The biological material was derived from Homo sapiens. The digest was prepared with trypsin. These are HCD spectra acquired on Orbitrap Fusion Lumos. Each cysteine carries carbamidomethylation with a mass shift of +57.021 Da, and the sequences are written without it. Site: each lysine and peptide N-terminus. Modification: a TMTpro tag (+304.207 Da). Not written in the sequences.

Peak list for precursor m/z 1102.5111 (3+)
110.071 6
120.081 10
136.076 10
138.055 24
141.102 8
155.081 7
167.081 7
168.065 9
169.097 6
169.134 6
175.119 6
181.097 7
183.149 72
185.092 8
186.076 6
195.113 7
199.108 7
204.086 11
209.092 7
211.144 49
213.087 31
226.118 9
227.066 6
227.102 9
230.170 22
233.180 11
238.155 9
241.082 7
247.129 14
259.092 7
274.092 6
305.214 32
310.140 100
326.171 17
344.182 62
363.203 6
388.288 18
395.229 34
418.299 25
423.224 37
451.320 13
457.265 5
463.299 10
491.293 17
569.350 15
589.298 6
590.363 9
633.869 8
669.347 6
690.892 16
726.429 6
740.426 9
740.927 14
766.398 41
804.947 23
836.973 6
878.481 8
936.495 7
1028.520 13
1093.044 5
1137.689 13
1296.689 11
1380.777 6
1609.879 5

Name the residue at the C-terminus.
Aspartate [D].

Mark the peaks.
120.081: immonium F, 247.129: y2, 305.214: tag ion, 310.140: int(PPD), 326.171: y3-H2O, 344.182: y3, 423.224: int(PPDL), 457.265: y4, 463.299: a1, 491.293: b1, 569.350: b4^2, 590.363: b2, 633.869: b5^2, 669.347: y6, 690.892: b6^2, 740.426: b7^2, 740.927: b7^2 13C, 766.398: y7, 804.947: b8^2, 878.481: b9^2, 1137.689: b4, 1380.777: b6

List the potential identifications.
- WVKDENVEFDS(+79.97)DEEEPPDLPLD (99%)

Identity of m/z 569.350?
The peak at m/z 569.350 comes from b4^2, that is, the first 4 residues (WVKD), charge 2+.

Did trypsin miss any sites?
Count: 1. Location: after K3.

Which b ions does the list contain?
b1, b2, b4, b5, b6, b7, b8 and b9.